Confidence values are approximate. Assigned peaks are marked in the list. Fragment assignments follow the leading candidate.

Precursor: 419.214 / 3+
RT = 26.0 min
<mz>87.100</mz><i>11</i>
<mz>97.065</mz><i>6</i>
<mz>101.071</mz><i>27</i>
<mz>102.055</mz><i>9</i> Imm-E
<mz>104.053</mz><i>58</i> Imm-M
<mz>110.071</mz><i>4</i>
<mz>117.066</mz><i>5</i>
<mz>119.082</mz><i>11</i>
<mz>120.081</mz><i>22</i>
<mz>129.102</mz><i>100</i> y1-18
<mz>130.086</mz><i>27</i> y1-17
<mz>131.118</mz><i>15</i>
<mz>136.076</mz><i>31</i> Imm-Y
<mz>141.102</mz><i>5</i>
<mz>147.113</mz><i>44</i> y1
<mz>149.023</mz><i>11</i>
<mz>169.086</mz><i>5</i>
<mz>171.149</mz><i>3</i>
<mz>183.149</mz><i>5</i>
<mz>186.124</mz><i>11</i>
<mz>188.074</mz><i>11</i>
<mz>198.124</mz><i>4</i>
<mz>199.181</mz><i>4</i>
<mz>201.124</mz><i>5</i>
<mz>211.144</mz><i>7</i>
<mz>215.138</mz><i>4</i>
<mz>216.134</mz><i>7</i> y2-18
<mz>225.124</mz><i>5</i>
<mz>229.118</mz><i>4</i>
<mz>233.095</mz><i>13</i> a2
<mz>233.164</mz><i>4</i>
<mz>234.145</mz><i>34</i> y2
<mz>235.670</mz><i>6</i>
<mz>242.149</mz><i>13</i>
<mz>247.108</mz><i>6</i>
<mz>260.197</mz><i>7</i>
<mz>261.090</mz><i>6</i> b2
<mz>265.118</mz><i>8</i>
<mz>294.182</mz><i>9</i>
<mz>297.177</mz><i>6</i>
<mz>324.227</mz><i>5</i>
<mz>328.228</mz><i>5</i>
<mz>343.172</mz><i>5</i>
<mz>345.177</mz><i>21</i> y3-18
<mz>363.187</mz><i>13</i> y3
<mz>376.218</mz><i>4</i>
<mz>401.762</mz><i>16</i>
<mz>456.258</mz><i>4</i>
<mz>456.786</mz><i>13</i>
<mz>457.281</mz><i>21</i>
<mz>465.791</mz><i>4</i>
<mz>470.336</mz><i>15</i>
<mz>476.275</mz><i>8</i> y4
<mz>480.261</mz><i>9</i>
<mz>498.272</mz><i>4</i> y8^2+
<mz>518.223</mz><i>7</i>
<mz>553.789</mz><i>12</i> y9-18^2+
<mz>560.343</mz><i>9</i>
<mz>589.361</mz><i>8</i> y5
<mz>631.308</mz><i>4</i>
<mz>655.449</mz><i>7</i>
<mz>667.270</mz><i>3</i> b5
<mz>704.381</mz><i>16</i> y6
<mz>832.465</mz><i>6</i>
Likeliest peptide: MEYKDLIESK [0.99]
PTMs: none; Monoisotopic mass: 1254.6166 Da; Explained intensity: 52%; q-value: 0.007; Neutral mass: 1254.620 Da; Cleavage: one end was not made by the enzyme; Order not shown by the fragments: M1-E2, Y3-K4

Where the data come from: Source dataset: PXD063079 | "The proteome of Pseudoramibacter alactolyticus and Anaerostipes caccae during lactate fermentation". Organisms in this study: Anaerostipes caccae and Pseudoramibacter alactolyticus. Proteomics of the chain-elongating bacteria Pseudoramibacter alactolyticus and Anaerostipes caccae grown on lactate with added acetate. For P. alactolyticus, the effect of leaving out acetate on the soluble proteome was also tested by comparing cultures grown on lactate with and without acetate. Experimental condition: material: cells; time: mid-exponential phase. The protease here was trypsin. The spectra come from Q Exactive, and fragmentation was by HCD.